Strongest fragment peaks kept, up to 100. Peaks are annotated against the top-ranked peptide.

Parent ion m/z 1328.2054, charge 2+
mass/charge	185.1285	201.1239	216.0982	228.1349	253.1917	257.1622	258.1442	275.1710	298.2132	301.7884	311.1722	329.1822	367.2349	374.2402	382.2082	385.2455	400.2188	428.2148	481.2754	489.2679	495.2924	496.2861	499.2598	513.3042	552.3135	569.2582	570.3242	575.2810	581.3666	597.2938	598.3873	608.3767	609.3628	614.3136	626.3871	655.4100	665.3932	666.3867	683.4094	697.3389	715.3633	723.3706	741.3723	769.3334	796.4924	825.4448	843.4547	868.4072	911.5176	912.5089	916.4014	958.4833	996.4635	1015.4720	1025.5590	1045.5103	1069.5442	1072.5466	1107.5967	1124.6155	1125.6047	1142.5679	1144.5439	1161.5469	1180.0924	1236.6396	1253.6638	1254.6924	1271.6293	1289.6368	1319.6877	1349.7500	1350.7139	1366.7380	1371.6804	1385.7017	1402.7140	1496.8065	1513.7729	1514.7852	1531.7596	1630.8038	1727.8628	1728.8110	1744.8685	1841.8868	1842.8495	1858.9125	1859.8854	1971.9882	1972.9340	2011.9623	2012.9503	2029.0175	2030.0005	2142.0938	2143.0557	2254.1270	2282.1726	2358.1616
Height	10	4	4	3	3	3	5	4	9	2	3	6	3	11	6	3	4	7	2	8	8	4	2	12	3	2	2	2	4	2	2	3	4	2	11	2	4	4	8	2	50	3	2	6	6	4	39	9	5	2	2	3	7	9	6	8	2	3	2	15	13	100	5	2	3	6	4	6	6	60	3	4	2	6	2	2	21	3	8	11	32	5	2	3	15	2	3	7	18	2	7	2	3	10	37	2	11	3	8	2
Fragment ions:
- 185.1285: b2
- 201.1239: internal LS
- 216.0982: internal SQ
- 228.1349: internal VQ
- 257.1622: y2-H2O
- 258.1442: y2-NH3
- 275.1710: y2
- 298.2132: b3
- 311.1722: internal LSQ-H2O
- 329.1822: internal LSQ
- 367.2349: b4-H2O
- 374.2402: y3
- 385.2455: b4
- 428.2148: internal PSDK
- 489.2679: y4
- 495.2924: b5-H2O
- 496.2861: b5-NH3
- 513.3042: b5
- 569.2582: internal PEDVQ
- 598.3873: a6
- 608.3767: b6-H2O
- 609.3628: b6-NH3
- 626.3871: b6
- 655.4100: a7
- 665.3932: b7-H2O
- 666.3867: b7-NH3
- 683.4094: b7
- 697.3389: y6-H2O
- 715.3633: y6
- 796.4924: b8
- 825.4448: y7-H2O
- 843.4547: y7
- 911.5176: b9
- 958.4833: y8
- 1025.5590: b10
- 1045.5103: y9
- 1107.5967: b11-NH3
- 1124.6155: b11
- 1142.5679: y10
- 1236.6396: b12-NH3
- 1253.6638: b12
- 1271.6293: y11-H2O
- 1289.6368: y11
- 1319.6877: precursor-NH3++
- 1349.7500: b13-NH3
- 1366.7380: b13
- 1385.7017: y12-NH3
- 1402.7140: y12
- 1496.8065: b14-NH3
- 1513.7729: y13-H2O
- 1514.7852: y13-H2O isotope
- 1531.7596: y13
- 1630.8038: y14
- 1727.8628: y15-NH3
- 1744.8685: y15
- 1841.8868: y16-H2O
- 1842.8495: y16-NH3
- 1859.8854: y16
- 2011.9623: y18-H2O
- 2012.9503: y18-NH3
- 2030.0005: y18
- 2143.0557: y19
- 2254.1270: y20-NH3
- 2282.1726: b21
- 2358.1616: y21
Rank 1: ALLSQLGLDNVEIFPSDKPEDVQK
How sure: strong
Other possibilities: none found
Molecular formula: C118H191N29O40
Monoisotopic mass: 2654.3803 Da
Precursor error: +6.0 ppm
Share of listed intensity explained: 82%
Bonds covered: 20 of 23
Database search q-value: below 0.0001
Source protein: Maf-like protein (SMACR_02861, A0A8S8ZX43)

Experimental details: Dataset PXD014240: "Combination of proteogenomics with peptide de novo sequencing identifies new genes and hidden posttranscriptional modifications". This one is from Sordaria macrospora. The sample: strain: R19027 (wild type); genotype: wild type; genome: PRJNA391581; material: mycelium; time: 7 days; medium: BMM liquid medium; method: trypsin digestion, pH 8. Digestion: trypsin.